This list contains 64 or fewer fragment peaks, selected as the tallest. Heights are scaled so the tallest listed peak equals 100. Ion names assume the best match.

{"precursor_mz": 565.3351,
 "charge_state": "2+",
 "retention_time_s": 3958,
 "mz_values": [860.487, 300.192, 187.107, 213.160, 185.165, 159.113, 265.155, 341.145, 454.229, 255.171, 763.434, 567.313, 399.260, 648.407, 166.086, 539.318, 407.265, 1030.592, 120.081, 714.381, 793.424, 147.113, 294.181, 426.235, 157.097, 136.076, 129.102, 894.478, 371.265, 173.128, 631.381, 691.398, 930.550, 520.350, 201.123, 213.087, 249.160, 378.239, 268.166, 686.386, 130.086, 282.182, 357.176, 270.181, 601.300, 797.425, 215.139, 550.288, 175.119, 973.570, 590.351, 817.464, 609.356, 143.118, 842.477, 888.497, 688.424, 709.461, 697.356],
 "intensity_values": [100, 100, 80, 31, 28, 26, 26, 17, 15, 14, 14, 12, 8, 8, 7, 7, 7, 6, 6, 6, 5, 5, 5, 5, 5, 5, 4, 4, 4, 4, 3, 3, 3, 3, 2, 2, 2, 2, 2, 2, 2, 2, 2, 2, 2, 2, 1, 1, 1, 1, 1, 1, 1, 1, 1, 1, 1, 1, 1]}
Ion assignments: 860.487 -> y7; 341.145 -> internal PDQ; 454.229 -> internal IPDQ; 763.434 -> y6; 567.313 -> internal PDQIL; 648.407 -> y5; 407.265 -> y3; 1030.592 -> y9; 120.081 -> F immonium; 714.381 -> internal PDQILF; 147.113 -> y1; 294.181 -> y2; 157.097 -> b2; 129.102 -> a2; 631.381 -> y5-NH3; 520.350 -> y4; 268.166 -> internal GIP; 130.086 -> y1-NH3; 357.176 -> internal DQI; 270.181 -> b3; 973.570 -> y8; 842.477 -> y7-H2O
Suggested sequence: VGIPDQILFK
ID confidence: very strong
Chemical formula: C54H88N12O14
Mass error: +1.2 ppm
Share of listed intensity explained: 37%
Backbone bonds with an ion: 9 of 9
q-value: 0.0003

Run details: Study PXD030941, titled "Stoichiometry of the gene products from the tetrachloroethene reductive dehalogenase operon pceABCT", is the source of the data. The enzyme used for digestion was trypsin. Data were collected on Orbitrap Exploris 480.